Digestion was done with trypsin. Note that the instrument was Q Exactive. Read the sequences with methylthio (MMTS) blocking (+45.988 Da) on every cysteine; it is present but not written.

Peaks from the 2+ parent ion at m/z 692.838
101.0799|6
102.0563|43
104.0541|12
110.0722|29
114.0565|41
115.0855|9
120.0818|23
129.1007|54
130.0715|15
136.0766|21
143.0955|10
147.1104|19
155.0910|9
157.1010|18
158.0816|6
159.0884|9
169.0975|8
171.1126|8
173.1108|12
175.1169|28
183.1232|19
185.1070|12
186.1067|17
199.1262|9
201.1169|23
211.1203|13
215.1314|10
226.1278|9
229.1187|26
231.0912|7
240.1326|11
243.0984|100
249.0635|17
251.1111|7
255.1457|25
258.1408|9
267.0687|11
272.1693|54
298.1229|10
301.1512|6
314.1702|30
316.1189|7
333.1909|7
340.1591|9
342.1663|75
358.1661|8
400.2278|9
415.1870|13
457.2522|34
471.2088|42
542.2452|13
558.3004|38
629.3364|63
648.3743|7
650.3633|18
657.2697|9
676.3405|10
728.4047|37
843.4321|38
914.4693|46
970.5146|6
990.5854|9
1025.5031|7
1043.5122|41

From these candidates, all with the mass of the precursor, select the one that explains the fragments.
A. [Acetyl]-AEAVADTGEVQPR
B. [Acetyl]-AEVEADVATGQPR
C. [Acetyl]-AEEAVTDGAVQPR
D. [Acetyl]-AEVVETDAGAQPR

Candidate B. The number of matched b and y ions is 5 for A, 16 for B, 7 for C and 7 for D.

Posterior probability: 99%
What each peak is:
- imm E, 102.0563
- b1, 114.0565
- internal VA, 171.1126
- y1, 175.1169
- internal EV, 229.1187
- b2, 243.0984
- y2-NH3, 255.1457
- y2, 272.1693
- a3, 314.1702
- b3, 342.1663
- y3, 400.2278
- y4, 457.2522
- b4, 471.2088
- b5, 542.2452
- y5, 558.3004
- y6, 629.3364
- b6, 657.2697
- y7, 728.4047
- y8, 843.4321
- y9, 914.4693
- y10-H2O, 1025.5031
- y10, 1043.5122